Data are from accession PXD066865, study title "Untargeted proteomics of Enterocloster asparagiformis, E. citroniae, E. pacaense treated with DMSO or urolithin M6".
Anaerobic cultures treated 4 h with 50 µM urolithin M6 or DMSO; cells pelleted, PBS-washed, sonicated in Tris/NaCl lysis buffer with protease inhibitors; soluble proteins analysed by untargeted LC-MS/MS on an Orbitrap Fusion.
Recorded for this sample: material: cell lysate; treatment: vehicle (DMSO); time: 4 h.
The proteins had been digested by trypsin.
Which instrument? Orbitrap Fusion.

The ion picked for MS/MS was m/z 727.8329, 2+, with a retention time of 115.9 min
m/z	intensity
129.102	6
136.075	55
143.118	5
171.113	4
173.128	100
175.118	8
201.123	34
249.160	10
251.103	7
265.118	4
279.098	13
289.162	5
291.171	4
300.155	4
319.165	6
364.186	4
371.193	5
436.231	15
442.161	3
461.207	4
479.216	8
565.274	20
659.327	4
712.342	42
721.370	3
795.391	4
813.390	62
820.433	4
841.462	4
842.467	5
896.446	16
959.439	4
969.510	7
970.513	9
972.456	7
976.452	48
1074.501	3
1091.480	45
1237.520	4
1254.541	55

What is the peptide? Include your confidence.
{"SIYDYTFEFNR": "99%"}

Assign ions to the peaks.
136.075 = imm. Y; 173.128 = a2; 175.118 = y1; 201.123 = b2; 251.103 = int YD-CO; 265.118 = int YT; 279.098 = int YD; 289.162 = y2; 364.186 = b3; 436.231 = y3; 442.161 = int YDY; 461.207 = b4-H2O; 479.216 = b4; 565.274 = y4; 712.342 = y5; 813.390 = y6; 976.452 = y7; 1091.480 = y8; 1237.520 = y9-NH3; 1254.541 = y9

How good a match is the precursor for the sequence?
The calculated m/z is 727.8330, so the error is -0.1 ppm.